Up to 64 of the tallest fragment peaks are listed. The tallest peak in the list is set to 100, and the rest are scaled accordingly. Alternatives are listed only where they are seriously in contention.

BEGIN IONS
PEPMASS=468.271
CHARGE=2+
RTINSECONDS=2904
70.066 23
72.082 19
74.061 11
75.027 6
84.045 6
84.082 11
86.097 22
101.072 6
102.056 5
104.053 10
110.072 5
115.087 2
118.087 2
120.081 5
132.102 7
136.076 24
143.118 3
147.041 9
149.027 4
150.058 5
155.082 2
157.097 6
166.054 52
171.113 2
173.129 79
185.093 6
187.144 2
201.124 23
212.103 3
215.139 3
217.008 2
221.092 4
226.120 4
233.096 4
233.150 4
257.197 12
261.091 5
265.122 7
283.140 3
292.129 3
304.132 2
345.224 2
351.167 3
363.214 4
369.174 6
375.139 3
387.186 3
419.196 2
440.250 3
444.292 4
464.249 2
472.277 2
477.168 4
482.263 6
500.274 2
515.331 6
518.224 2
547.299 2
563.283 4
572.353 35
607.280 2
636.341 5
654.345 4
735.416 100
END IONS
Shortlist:
- TVYGAVRAV [99%]
Mods: none
Chemical formula: C42H70N12O12
Cleavages seen: 6 of 8
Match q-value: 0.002
Protein: RNA binding protein fox-1 homolog 2 (RBFOX2, O43251)
Precursor neutral mass: 934.527 Da
Order not shown by the fragments: T1-V2, R7-A8
Peaks accounted for: 735.416 y7, 173.129 a2, 572.353 y6, 136.076 Y immonium, 201.124 b2, 72.082 V immonium, 74.061 a1, 515.331 y5, 444.292 y4, 221.092 internal-YG, 292.129 internal-YGA, 171.113 y2-H2O, 118.087 y1, 345.224 y3

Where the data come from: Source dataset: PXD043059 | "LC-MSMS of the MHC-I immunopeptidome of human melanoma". The sample comes from Homo sapiens. Sample conditions: extract: MHC class I immunoprecipitated peptides. No protease step here; the peptides were measured undigested. Recorded on orbitrap.